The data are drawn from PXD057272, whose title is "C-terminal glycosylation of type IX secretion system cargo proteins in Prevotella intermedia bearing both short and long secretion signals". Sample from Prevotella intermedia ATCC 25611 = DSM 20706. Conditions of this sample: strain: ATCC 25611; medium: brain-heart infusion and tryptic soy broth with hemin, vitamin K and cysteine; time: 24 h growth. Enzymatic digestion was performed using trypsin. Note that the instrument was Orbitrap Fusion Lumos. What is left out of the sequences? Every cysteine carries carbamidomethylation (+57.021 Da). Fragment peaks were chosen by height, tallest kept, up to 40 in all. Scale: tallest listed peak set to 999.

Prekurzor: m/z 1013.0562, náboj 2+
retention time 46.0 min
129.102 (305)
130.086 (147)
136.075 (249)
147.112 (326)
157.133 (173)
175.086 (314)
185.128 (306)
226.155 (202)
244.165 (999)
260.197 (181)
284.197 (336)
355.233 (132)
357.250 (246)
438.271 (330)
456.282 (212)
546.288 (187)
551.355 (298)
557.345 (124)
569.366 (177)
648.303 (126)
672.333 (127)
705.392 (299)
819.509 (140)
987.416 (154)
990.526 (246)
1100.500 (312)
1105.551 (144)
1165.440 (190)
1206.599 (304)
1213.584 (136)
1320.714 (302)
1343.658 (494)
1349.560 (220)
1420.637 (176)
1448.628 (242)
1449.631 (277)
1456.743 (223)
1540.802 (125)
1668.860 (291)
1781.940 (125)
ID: AIVATLLHTDGLS(+27.99)YGQLPK (prob. 0.85)
Modifications: formylation on S13
Explained intensity: 73%
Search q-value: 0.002
Measured neutral mass: 2024.098 Da
Stretches of unproven order: A1-I2, G11-S13, Y14-G15
Peak assignments: {"244.17": "y2", "1343.66": "y12", "284.20": "b3", "438.27": "b5-H2O", "147.11": "y1", "185.13": "b2", "129.10": "y1-H2O", "1206.60": "y11", "1320.71": "b13", "705.39": "y6", "551.36": "b6-H2O", "1668.86": "b16", "136.08": "imm(Y)", "990.53": "y9", "357.25": "y3", "1456.74": "y13", "456.28": "b5", "226.16": "y2-H2O", "569.37": "b6", "157.13": "a2", "130.09": "y1-NH3", "1105.55": "y10", "819.51": "b8", "355.23": "b4", "672.33": "y12 2+", "1781.94": "b17", "1540.80": "b15"}